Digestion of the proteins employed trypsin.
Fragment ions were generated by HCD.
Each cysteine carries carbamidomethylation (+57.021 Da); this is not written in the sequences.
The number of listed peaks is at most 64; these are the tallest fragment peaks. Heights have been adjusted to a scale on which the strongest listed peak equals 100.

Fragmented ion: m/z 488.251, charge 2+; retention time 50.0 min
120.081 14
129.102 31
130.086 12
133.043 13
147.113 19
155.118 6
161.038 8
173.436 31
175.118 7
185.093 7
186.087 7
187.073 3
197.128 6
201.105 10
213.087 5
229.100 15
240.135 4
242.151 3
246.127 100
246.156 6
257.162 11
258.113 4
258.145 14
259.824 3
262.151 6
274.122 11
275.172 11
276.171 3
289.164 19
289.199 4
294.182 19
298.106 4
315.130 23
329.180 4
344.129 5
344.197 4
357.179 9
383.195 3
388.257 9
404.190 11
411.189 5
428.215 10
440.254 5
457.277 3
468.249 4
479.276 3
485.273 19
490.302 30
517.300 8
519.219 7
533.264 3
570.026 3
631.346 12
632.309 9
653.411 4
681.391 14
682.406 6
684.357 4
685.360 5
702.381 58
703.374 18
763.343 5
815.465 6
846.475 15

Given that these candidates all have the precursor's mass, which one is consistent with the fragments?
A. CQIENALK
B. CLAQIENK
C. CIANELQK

Option C. A count of matched b and y ions gives 2 for A, 5 for B and 8 for C.

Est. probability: 99%
Peaks accounted for: y1-H2O = 129.102 | y1-NH3 = 130.086 | a1 = 133.043 | y1 = 147.113 | a2 = 246.127 | y2-H2O = 257.162 | y2-NH3 = 258.145 | b2 = 274.122 | y2 = 275.172 | ANE internal = 315.130 | NEL internal = 357.179 | y3 = 388.257 | IANE internal = 428.215 | y4 = 517.300 | y5 = 631.346 | y6-NH3 = 685.360 | y6 = 702.381 | y7 = 815.465